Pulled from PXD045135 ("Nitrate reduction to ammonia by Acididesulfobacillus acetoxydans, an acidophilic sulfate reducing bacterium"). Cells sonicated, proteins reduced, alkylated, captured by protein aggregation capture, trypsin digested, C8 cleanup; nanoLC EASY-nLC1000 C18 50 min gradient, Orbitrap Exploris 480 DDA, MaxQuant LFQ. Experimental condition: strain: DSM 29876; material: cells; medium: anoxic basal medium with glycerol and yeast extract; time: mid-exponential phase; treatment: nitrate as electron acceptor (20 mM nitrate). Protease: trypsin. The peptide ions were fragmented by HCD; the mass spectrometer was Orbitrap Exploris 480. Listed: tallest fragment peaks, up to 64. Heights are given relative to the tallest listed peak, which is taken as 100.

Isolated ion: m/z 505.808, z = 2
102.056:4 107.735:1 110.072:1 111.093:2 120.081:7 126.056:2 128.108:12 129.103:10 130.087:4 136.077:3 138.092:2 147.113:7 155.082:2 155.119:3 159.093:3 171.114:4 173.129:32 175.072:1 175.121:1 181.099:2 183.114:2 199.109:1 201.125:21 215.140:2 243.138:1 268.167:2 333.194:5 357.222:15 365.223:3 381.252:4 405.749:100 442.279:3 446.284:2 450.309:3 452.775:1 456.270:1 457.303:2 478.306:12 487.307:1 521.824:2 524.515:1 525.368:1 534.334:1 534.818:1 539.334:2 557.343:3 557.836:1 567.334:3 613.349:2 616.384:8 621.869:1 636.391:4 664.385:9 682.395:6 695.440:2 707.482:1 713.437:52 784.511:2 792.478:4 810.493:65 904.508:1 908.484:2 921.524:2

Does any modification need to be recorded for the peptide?
No reportable modification.

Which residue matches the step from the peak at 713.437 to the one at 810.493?
They sit 97.056 apart, and that matches proline (P) (residue mass 97.053).

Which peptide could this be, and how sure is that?
VTPPGLLWK (99%)

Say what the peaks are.
129.103 = y1-H2O, 130.087 = y1-NH3, 147.113 = y1, 155.082 = internal PG, 159.093 = imm W, 171.114 = internal GL, 173.129 = a2, 181.099 = internal TP-H2O, 183.114 = b2-H2O, 199.109 = internal TP, 201.125 = b2, 268.167 = internal PGL, 333.194 = y2, 357.222 = y6++, 365.223 = internal PPGL, 381.252 = internal PGLL, 405.749 = y7++, 446.284 = y3, 456.270 = y8++, 478.306 = internal PPGLL, 567.334 = internal PGLLW, 616.384 = y5, 664.385 = internal PPGLLW, 713.437 = y6, 810.493 = y7

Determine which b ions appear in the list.
b2.

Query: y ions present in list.
y1, y2, y3, y5, y6, y7 and y8.

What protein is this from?
Peptidase S11 D-alanyl-D-alanine carboxypeptidase 1 (DEACI_0303, A0A8S0X190), residues 402 to 410.

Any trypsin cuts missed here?
No missed cleavages.